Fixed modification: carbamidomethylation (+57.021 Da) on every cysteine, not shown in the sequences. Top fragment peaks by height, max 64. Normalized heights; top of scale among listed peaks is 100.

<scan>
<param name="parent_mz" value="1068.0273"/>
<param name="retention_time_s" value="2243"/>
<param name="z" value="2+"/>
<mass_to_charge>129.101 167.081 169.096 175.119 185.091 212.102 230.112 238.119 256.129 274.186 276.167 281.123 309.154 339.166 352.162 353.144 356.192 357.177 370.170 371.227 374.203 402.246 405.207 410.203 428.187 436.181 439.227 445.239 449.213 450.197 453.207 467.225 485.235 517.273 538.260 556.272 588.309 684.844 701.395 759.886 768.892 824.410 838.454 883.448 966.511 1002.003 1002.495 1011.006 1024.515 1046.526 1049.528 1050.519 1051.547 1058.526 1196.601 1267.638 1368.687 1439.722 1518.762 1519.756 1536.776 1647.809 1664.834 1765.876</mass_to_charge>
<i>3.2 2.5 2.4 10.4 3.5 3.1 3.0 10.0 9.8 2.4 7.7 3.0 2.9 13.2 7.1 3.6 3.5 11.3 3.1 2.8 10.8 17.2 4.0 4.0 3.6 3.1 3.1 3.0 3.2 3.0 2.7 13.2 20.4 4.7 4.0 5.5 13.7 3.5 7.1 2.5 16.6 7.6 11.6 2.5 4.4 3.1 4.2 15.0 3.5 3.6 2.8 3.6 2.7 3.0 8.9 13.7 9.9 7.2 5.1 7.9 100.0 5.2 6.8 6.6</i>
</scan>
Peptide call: (carb)-APSATQPATAETQHIADQVR [99%]
Modifications: carbamylation on the N-terminus; Molecular formula: C88H143N29O33; Calculated mass: 2134.0403 Da; Cleavages seen: 17 of 19; Protein: Cystatin-B (CSTB, P04080); Position in protein: 5-24; Observed mass: 2134.040 Da
Fragment assignments: PS-H2O internal (167.08) | PA internal (169.10) | y1 (175.12) | PS internal (185.09) | b2 (212.10) | TQ internal (230.11) | PSA-H2O internal (238.12) | PSA internal (256.13) | y2 (274.19) | b3-H2O (281.12) | b4-H2O (352.16) | PSAT internal (357.18) | b4 (370.17) | y3 (402.25) | b5-H2O (453.21) | PSATQ internal (485.24) | y4 (517.27) | y5 (588.31) | y12++ (684.84) | y6 (701.40) | y14-H2O++ (759.89) | y14++ (768.89) | y15-NH3++ (824.41) | y7 (838.45) | y16++ (883.45) | y8 (966.51) | y19-H2O++ (1002.00) | y19-NH3++ (1002.50) | y19++ (1011.01) | y10 (1196.60) | y11 (1267.64) | y12 (1368.69) | y13 (1439.72) | y14-H2O (1518.76) | y14-NH3 (1519.76) | y14 (1536.78) | y15-NH3 (1647.81) | y15 (1664.83) | y16 (1765.88)

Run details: The sample was sourced from Homo sapiens. Experimental condition: clinical group: histologically normal; time: adult; material: natural killer cells; extract: basic reversed-phase peptide fractionation; method: basic reversed-phase fractionation, LTQ Orbitrap Elite; fraction: 17. Ions fragmented via HCD.